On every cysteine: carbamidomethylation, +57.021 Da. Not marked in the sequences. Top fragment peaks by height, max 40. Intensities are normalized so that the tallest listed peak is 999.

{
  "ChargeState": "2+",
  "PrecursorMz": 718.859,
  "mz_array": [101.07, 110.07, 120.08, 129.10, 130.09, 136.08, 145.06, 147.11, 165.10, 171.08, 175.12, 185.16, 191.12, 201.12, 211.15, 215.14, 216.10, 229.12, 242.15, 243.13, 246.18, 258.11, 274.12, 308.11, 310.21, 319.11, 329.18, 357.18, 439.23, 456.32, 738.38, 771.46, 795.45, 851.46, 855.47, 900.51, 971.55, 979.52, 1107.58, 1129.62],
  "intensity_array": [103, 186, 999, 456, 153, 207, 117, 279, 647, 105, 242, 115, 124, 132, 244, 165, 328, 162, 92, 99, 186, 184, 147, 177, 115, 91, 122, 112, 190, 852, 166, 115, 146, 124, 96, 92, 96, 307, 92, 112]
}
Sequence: FCGTAELSDPLVK [secure, 99%]
Modifications: only the fixed ones
Chemical formula: C63H101N15O21S
Backbone bonds with an ion: 7 of 12
Protein match: VHS domain-containing protein (NCU04724, Q7S6I0)
Location: 97-109
Protein's organism: Neurospora crassa
Precursor neutral mass: 1435.703 Da
Order taken from the database: F1-C2, G3-T4, L7-D9, P10-L11
Marked peaks:
F immonium	120.08
y4	456.32
y1-H2O	129.10
y1	147.11
y2	246.18
b2	308.11
y1-NH3	130.09
PLV internal	310.21
y7	771.46
y11	1129.62
y9	971.55
y8	900.51
CGT internal	319.11

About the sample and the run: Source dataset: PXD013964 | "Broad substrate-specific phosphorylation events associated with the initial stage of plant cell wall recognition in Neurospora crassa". The sample analysed here came from Neurospora crassa. Recorded for this sample: strain: FGSC 2489; genotype: wild type; medium: Vogel's salts, pre-grown on 2% sucrose; treatment: D-xylose; dose: 2 mM; time: 2 minute. Proteins were cut into peptides with trypsin. Instrument | Q Exactive.